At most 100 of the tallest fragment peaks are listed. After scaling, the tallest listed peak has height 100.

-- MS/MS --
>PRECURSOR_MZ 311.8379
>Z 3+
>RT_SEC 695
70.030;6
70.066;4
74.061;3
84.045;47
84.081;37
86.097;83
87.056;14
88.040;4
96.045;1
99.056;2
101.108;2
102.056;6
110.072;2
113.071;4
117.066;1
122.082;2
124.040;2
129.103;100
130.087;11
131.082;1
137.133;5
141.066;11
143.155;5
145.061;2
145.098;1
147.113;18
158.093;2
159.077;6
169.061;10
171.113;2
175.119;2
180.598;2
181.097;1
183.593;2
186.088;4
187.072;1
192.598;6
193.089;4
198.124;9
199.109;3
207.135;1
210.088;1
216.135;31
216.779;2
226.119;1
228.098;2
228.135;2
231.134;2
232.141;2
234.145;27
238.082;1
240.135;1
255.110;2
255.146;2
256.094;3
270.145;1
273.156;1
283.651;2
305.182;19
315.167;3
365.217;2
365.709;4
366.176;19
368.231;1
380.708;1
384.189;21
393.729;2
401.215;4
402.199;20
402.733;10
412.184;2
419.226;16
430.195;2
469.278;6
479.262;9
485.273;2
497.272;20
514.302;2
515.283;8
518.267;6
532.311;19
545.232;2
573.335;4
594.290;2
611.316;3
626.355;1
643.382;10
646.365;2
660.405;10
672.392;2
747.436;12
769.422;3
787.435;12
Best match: EGSKINASK
Confidence in the match: very high
Mods: none | Molecular formula: C38H68N12O15 | Calculated mass: 932.4927 Da | Precursor error: -0.9 ppm | Intensity explained: 80% | Protein match: Heterogeneous nuclear ribonucleoprotein D-like (HNRNPDL, O14979) | Protein positions: 134-142 | Order not fixed by the main ion series: none
Marked peaks: 147.11 (y1) | 74.06 (y1^2+) | 234.15 (y2) | 305.18 (y3) | 419.23 (y4) | 532.31 (y5) | 660.41 (y6) | 747.44 (y7) | 402.73 (y8^2+) | 187.07 (b2) | 402.20 (b4) | 515.28 (b5) | 315.17 (b6^2+) | 129.10 (y1-H2O) | 130.09 (y1-NH3) | 216.14 (y2-H2O) | 401.22 (y4-H2O) | 514.30 (y5-H2O) | 643.38 (y6-NH3) | 365.22 (y7-H2O^2+) | 365.71 (y7-NH3^2+) | 787.44 (y8-NH3) | 393.73 (y8-H2O^2+) | 169.06 (b2-H2O) | 256.09 (b3-H2O) | 384.19 (b4-H2O) | 192.60 (b4-H2O^2+) | 193.09 (b4-NH3^2+) | 497.27 (b5-H2O) | 611.32 (b6-H2O) | 102.06 (a1) | 159.08 (a2) | 117.07 (internal-GS-CO) | 145.06 (internal-GS) | 158.09 (internal-NA-CO) | 186.09 (internal-NA) | 228.14 (internal-IN) | 255.15 (internal-GSK-H2O) | 273.16 (internal-GSK) | 84.05 (imm(E-H2O)) | 84.08 (imm(K-NH3)) | 86.10 (imm(L/I)) | 87.06 (imm(N)) | 101.11 (imm(K))

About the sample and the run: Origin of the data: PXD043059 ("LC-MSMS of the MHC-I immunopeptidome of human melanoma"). Derived from Homo sapiens. Sample conditions: extract: MHC class I immunoprecipitated peptides. There was no protease digestion in this experiment. Which instrument? orbitrap.